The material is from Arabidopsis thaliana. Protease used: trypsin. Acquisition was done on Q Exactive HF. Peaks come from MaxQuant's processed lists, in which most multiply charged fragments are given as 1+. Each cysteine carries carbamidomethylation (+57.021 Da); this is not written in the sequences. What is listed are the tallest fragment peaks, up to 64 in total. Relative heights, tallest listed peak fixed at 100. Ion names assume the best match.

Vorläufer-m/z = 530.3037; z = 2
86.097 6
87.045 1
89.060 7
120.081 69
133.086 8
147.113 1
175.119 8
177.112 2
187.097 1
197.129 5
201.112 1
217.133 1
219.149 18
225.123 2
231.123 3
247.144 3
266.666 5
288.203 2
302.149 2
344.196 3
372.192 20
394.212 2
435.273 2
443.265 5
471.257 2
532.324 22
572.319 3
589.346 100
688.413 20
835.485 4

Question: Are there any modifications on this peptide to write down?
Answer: Yes. Modification(s): cyclisation to pyroglutamate on the N-terminus.

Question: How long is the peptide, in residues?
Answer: Its length is 9 residues.

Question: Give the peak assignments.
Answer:
| m/z | ion |
|---|---|
| 175.119 | y1 |
| 288.203 | y2 |
| 435.273 | y3 |
| 532.324 | y4 |
| 266.666 | y4^2+ |
| 589.346 | y5 |
| 688.413 | y6 |
| 835.485 | y7 |
| 225.123 | b2 |
| 372.192 | b3 |
| 471.257 | b4 |
| 572.319 | y5-17 |
| 197.129 | a2 |
| 344.196 | a3 |
| 443.265 | a4 |
| 219.149 | int. FV-28 |
| 247.144 | int. FV |
| 302.149 | int. GPF |
| 86.097 | immonium L/I |
| 120.081 | immonium F |

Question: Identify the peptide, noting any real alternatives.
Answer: [-17.0265]-QIFVGPFLR (prob. 99%)

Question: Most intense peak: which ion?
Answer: m/z 589.346 represents y5, namely the last 5 residues (GPFLR), charge 1+.

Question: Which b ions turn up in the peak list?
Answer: b2, b3 and b4.

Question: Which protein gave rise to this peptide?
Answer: Polyadenylate-binding protein 4 (PAB4, O22173), residues 203 to 211; the same sequence is also encoded elsewhere (other genes: 1).

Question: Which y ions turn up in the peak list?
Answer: y1, y2, y3, y4, y5, y6 and y7.